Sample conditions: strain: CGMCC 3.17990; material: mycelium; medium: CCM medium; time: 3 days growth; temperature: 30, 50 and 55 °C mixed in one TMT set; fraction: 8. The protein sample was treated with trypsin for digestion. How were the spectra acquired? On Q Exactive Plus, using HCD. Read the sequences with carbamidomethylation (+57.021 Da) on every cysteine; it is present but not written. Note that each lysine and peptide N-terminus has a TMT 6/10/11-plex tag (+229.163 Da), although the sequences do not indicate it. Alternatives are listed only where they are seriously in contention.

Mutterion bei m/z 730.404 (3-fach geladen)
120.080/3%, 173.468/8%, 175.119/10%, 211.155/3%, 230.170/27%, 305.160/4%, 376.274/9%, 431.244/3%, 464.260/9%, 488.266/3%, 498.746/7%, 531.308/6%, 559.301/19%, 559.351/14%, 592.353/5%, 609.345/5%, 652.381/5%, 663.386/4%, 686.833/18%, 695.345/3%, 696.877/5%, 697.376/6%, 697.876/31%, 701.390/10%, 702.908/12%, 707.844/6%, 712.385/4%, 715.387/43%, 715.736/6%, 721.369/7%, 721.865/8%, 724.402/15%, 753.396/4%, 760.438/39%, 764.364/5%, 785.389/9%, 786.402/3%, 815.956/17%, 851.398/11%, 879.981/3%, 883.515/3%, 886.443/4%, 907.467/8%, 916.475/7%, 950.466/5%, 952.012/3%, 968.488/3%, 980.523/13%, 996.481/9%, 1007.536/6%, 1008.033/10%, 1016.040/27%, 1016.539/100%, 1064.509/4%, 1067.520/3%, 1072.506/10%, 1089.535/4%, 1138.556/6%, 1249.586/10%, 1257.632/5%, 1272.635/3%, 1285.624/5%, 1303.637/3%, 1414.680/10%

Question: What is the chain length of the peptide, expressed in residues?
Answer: Peptide length = 16 residues.

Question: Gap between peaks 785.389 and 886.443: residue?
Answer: The observed gap, 101.054, agrees with the residue mass of threonine (T), 101.048.

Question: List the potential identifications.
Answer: GGSGAPETGEKPASEK (99%)

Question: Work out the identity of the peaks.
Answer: 230.170 intact tag | 376.274 y1 | 431.244 b3 | 488.266 b4 | 531.308 a5 | 559.301 b5 | 559.351 y6++ | 592.353 y3 | 652.381 y8++ | 663.386 y4 | 702.908 y9++ | 715.387 b11++ | 724.402 parent-H2O+++ | 760.438 y5 | 785.389 b7 | 815.956 y11++ | 879.981 y13++ | 886.443 b8 | 907.467 b15++ | 952.012 y15++ | 1072.506 b10

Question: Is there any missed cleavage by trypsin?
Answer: No.